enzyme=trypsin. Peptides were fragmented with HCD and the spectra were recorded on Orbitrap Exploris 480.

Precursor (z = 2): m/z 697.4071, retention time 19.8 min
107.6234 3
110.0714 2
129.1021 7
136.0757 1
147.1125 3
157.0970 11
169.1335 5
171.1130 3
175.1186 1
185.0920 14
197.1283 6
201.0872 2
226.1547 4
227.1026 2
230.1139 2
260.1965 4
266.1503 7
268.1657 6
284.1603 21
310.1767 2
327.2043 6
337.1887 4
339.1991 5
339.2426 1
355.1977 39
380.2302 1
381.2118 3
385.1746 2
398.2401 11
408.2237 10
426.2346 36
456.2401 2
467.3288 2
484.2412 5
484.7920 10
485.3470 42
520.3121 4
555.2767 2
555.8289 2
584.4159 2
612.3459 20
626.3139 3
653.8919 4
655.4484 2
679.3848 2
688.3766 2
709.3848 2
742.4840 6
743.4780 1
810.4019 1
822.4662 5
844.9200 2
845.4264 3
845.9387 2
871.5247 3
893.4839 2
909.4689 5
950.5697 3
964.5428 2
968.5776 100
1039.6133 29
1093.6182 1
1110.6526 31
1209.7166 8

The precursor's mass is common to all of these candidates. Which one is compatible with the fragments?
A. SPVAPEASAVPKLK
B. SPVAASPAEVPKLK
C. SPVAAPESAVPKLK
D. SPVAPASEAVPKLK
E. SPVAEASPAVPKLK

The answer is SPVAAPESAVPKLK, option C. Per candidate, the matched b and y ions number 17 for A, 18 for B, 21 for C, 17 for D and 18 for E.

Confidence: confident
Marked peaks: y1 (147.1125), y2 (260.1965), y4 (485.3470), y5 (584.4159), y6 (655.4484), y7 (742.4840), y8 (871.5247), y9 (968.5776), y9++ (484.7920), y10 (1039.6133), y10++ (520.3121), y11 (1110.6526), y11++ (555.8289), y12 (1209.7166), y13++ (653.8919), b2 (185.0920), b3 (284.1603), b4 (355.1977), b5 (426.2346), b9 (810.4019), b10 (909.4689), y1-H2O (129.1021), y9-H2O (950.5697), y11-NH3 (1093.6182), b3-H2O (266.1503), b4-H2O (337.1887), b5-H2O (408.2237), a2 (157.0970), a4 (327.2043), a5 (398.2401), PV-CO internal (169.1335), VA internal (171.1130), PV internal (197.1283), PK internal (226.1547), PE internal (227.1026), PVA internal (268.1657), APES internal (385.1746), PESAV internal (484.2412)